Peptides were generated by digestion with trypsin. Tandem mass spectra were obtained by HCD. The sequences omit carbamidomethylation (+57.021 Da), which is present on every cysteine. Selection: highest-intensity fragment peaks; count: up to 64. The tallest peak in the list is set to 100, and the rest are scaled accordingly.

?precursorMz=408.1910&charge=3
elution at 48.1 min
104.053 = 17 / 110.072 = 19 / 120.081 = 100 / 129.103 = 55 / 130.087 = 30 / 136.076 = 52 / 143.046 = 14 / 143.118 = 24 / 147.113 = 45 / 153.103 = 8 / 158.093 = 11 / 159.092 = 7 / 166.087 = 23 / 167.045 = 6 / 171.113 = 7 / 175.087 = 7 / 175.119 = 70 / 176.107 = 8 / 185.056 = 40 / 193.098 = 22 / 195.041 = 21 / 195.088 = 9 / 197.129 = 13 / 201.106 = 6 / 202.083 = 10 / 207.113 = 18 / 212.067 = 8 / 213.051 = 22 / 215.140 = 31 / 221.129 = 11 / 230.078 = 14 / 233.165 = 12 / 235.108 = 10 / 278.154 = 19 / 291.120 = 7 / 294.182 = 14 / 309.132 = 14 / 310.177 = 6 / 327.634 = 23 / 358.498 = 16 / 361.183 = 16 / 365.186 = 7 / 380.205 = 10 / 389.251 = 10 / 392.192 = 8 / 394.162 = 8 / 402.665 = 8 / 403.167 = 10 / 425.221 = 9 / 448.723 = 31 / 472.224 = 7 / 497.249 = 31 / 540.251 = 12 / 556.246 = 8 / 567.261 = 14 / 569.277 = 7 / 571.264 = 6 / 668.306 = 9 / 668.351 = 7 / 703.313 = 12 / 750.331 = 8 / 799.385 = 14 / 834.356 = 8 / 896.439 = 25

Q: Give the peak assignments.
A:
y1 +K	147.11
y2 +F	294.18
y3 +M	425.22
y4 +D	540.25
y5 +K	668.35
y6 +M	799.39
y7 +P	896.44
y7(2+)	448.72
y8(2+) +P	497.25
b2 +DN	230.08
y1-H2O	129.10
y1-NH3	130.09
b2-H2O	212.07
b2-NH3	213.05
a2	202.08
internal PMKD	472.22
internal PPMKD	569.28
internal PMKDMF	750.33
M immonium	104.05
F immonium	120.08

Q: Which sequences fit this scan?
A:
* DNPPMKDMFK [99%]

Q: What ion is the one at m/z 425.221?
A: It is y3 at m/z 425.221: the last 3 residues (MFK), charge 1+.

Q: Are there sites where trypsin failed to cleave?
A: Yes; the enzyme missed 1, after K6.